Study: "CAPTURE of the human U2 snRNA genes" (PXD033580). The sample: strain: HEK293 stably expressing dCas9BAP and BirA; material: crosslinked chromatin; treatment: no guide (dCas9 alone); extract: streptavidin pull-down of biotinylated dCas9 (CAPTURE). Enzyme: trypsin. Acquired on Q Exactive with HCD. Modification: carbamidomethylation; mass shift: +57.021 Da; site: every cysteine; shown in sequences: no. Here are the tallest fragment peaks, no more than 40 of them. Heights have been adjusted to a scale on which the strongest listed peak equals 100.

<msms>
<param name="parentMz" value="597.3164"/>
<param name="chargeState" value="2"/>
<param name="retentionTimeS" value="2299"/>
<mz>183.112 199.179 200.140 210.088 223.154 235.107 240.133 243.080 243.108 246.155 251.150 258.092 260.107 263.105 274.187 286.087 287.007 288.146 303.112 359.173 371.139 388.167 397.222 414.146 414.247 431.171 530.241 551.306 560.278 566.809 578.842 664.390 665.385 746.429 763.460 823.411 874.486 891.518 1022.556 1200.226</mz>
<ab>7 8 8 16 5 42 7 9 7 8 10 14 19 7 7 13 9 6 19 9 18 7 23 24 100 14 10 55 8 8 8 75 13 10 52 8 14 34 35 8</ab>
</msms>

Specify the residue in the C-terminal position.
Arginine, symbol R.

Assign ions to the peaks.
y2 +AR = 246.155 | y4 +PA = 414.247 | y5 +H = 551.306 | y6 +L = 664.390 | y7 +V = 763.460 | y8 +Q = 891.518 | y9 +M = 1022.556 | b2 +[Carbamyl]-QM = 303.112 | b3 +Q = 431.171 | b4 +V = 530.241 | y4-17 = 397.222 | y7-17 = 746.429 | y8-17 = 874.486 | b2-17 = 286.087 | b3-17 = 414.146 | int(LH-28) = 223.154 | int(PAA) = 240.133 | int(LH) = 251.150 | int(MQ) = 260.107 | int(MQV) = 359.173

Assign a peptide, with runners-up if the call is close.
[Carbamyl]-QMQVLHPAAR
Confidence: 0.85

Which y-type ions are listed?
y2, y4, y5, y6, y7, y8 and y9.

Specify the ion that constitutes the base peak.
The ion observed at m/z 414.247 is y4. It represents the last 4 residues (PAAR), charge 1+.

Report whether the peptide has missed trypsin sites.
Count: 0.